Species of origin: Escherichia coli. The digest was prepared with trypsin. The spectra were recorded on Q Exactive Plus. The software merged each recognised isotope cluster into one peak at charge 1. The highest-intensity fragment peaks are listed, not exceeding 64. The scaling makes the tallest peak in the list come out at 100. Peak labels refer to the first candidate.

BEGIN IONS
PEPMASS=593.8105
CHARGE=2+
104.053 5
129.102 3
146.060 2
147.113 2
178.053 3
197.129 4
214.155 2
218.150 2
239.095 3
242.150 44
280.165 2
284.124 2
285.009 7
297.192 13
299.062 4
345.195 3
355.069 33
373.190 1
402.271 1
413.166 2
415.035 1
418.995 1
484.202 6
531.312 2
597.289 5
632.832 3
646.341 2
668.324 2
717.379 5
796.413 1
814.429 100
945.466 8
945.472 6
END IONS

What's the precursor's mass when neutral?
From (m/z − 1.00728) × 2 we get 1185.606 Da.

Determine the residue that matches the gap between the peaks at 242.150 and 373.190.
Gap: 131.040 | Match: methionine (M) | Residue mass: 131.040

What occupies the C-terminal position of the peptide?
Lysine, symbol K.

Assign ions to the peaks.
104.053 immonium M
129.102 y1-H2O
147.113 y1
214.155 a3
218.150 y2
242.150 b3
284.124 internal PAD
345.195 a4
373.190 b4
402.271 y4
413.166 internal PADE
484.202 internal PADEA
531.312 y5
597.289 internal PADEAI
646.341 y6
717.379 y7
796.413 y8-H2O
814.429 y8
945.472 y9

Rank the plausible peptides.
{"AGLMPADEAIAK": 0.99}

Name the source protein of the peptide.
GTPase Der (der, P0A6P6), residues 93 to 104.

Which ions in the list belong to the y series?
y1, y2, y4, y5, y6, y7, y8 and y9.